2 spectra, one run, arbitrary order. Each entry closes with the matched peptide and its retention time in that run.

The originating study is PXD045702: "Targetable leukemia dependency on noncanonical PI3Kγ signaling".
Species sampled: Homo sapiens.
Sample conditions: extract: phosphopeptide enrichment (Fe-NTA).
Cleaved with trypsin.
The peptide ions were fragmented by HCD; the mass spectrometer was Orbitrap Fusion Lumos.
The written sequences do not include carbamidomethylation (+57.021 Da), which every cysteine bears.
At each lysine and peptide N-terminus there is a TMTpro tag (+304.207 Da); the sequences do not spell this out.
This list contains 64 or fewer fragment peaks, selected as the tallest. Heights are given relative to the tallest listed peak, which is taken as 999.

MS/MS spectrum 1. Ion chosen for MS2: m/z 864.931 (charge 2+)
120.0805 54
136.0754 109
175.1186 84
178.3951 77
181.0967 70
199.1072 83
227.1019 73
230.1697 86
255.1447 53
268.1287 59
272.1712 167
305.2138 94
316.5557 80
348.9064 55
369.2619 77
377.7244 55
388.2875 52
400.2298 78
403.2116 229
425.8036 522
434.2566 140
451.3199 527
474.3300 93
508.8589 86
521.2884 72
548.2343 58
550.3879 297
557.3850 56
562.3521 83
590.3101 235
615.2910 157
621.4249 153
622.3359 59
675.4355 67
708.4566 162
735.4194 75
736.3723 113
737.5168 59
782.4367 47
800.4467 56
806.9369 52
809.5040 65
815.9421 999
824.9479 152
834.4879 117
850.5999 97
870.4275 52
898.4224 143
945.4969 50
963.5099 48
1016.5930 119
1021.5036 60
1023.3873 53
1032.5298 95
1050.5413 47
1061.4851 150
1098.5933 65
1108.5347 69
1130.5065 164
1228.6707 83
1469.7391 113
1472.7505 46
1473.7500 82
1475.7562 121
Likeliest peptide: STELVLS(ph)PDMPR
Est. probability: 98%
Identified fragments:
120.0805 54 unknown
136.0754 109 unknown
175.1186 84 y1+
178.3951 77 unknown
181.0967 70 unknown
199.1072 83 unknown
227.1019 73 unknown
230.1697 86 unknown
255.1447 53 y2-NH3+
268.1287 59 unknown
272.1712 167 y2+
305.2138 94 tag ion
316.5557 80 unknown
348.9064 55 unknown
369.2619 77 unknown
377.7244 55 unknown
388.2875 52 unknown
400.2298 78 unknown
403.2116 229 y3+
425.8036 522 unknown
434.2566 140 unknown
451.3199 527 unknown
474.3300 93 unknown
508.8589 86 unknown
521.2884 72 unknown
548.2343 58 unknown
550.3879 297 unknown
557.3850 56 unknown
562.3521 83 unknown
590.3101 235 unknown
615.2910 157 y5+
621.4249 153 unknown
622.3359 59 b3+
675.4355 67 unknown
708.4566 162 unknown
735.4194 75 b4+
736.3723 113 unknown
737.5168 59 unknown
782.4367 47 unknown
800.4467 56 unknown
806.9369 52 unknown
809.5040 65 unknown
815.9421 999 p-H3PO4++
824.9479 152 unknown
834.4879 117 b5+
850.5999 97 unknown
870.4275 52 unknown
898.4224 143 unknown
945.4969 50 unknown
963.5099 48 unknown
1016.5930 119 b7-H3PO4+
1021.5036 60 unknown
1023.3873 53 unknown
1032.5298 95 unknown
1050.5413 47 unknown
1061.4851 150 unknown
1098.5933 65 unknown
1108.5347 69 unknown
1130.5065 164 unknown
1228.6707 83 b9-H3PO4+
1469.7391 113 unknown
1472.7505 46 unknown
1473.7500 82 unknown
1475.7562 121 unknown
Elution time: 68.9 minutes

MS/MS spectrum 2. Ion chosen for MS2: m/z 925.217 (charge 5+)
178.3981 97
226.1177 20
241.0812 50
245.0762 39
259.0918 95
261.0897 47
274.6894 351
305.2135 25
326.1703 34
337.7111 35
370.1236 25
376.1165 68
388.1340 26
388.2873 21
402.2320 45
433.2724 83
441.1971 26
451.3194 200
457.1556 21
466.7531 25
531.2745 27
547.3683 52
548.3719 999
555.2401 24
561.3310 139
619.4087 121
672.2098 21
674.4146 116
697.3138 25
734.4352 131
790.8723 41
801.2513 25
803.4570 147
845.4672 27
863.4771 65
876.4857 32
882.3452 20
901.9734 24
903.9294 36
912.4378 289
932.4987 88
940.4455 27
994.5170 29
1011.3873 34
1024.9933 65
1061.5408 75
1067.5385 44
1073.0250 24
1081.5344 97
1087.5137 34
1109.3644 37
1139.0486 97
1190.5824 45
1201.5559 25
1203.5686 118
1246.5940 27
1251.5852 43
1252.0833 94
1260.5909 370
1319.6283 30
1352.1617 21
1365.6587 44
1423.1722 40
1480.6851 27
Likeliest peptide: QQLEEEEENFSRPQIDENPLDDNS(ph)EEEMEDAPK
Est. probability: 99%
Identified fragments:
178.3981 97 unknown
226.1177 20 internal PQ
241.0812 50 internal EE-H2O
245.0762 39 internal DE
259.0918 95 internal EE
261.0897 47 internal EM
274.6894 351 y2++
305.2135 25 tag ion
326.1703 34 internal PLD
337.7111 35 unknown
370.1236 25 internal EEE-H2O
376.1165 68 internal MED
388.1340 26 internal EEE
388.2873 21 unknown
402.2320 45 unknown
433.2724 83 b1+
441.1971 26 internal PLDD
451.3194 200 y1+
457.1556 21 unknown
466.7531 25 unknown
531.2745 27 unknown
547.3683 52 unknown
548.3719 999 y2+
555.2401 24 internal PLDDN
561.3310 139 b2+
619.4087 121 y3+
672.2098 21 unknown
674.4146 116 b3+
697.3138 25 internal PQIDEN
734.4352 131 y4+
790.8723 41 unknown
801.2513 25 unknown
803.4570 147 b4+
845.4672 27 y5-H2O+
863.4771 65 y5+
876.4857 32 unknown
882.3452 20 unknown
901.9734 24 unknown
903.9294 36 b12-NH3++
912.4378 289 b12++
932.4987 88 b5+
940.4455 27 unknown
994.5170 29 y6+
1011.3873 34 unknown
1024.9933 65 b14++
1061.5408 75 b6+
1067.5385 44 unknown
1073.0250 24 b15-NH3++
1081.5344 97 b15++
1087.5137 34 unknown
1109.3644 37 unknown
1139.0486 97 b16++
1190.5824 45 b7+
1201.5559 25 unknown
1203.5686 118 b17++
1246.5940 27 unknown
1251.5852 43 b18-H2O++
1252.0833 94 b18-NH3++
1260.5909 370 b18++
1319.6283 30 b8+
1352.1617 21 unknown
1365.6587 44 b20++
1423.1722 40 b21++
1480.6851 27 b22++
Elution time: 82.3 minutes